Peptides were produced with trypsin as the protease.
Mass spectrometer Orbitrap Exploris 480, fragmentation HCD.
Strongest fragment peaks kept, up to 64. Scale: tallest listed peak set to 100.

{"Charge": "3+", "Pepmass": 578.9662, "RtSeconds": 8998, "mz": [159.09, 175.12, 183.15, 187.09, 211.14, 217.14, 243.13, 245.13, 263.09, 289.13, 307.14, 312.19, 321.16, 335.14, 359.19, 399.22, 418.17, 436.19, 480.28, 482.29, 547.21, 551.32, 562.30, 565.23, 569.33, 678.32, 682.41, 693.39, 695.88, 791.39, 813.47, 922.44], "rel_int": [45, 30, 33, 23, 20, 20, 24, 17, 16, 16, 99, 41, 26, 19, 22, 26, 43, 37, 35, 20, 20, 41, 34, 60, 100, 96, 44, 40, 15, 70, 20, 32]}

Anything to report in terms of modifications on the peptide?
Yes, the peptide bears carbamidomethylation on C14.

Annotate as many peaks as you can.
a2 (183.15); b2 (211.14); internal IM-CO (217.14); internal LE (243.13); internal IM (245.13); internal MM (263.09); y2 (307.14); b3 (312.19); internal TSVA (359.19); b4 (399.22); y3-H2O (418.17); y3 (436.19); b5-H2O (480.28); y4-H2O (547.21); b6-H2O (551.32); y4 (565.23); b6 (569.33); y5 (678.32); b7 (682.41); y6 (791.39); b8 (813.47); y7 (922.44)

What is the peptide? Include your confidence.
PITSVAIMMLLEEC(cam)K, firm

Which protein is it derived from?
Beta-lactamase family protein (Rmet_5786, Q1LB31), residues 77 to 91.

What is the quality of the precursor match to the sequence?
The deviation from the calculated m/z of 578.9661 is +0.1 ppm.

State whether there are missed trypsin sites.
The peptide contains none.